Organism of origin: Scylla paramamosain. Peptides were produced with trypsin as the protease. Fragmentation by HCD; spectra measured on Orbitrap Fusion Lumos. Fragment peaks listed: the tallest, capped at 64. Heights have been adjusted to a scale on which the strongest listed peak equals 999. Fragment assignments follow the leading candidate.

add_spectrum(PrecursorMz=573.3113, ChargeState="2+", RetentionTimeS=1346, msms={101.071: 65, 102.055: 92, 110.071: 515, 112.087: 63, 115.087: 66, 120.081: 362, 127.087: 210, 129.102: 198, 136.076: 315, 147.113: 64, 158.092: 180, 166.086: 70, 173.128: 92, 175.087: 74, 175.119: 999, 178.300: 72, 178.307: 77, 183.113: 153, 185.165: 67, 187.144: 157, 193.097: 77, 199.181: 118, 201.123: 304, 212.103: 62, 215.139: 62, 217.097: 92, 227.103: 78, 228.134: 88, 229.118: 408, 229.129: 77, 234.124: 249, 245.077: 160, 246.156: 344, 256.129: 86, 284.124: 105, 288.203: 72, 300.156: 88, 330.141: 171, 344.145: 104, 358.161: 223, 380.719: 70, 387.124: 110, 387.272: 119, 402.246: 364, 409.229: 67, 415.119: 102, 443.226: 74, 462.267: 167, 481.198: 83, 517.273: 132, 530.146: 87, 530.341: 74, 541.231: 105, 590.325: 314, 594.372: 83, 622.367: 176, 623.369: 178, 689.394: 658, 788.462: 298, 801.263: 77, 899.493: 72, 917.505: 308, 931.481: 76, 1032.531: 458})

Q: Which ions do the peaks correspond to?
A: 175.119 [y1]; 288.203 [y2]; 462.267 [y4]; 590.325 [y5]; 689.394 [y6]; 788.462 [y7]; 917.505 [y8]; 1032.531 [y9]; 229.118 [b2]; 358.161 [b3]; 158.092 [y1-NH3]; 899.493 [y8-H2O]; 201.123 [a2]; 228.134 [int. VQ]; 245.077 [int. DE]; 344.145 [int. DEV]; 101.071 [Imm-Q]; 102.055 [Imm-E]; 112.087 [Imm-R-NH3]

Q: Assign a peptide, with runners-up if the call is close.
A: IDEVVQSSLR - almost certain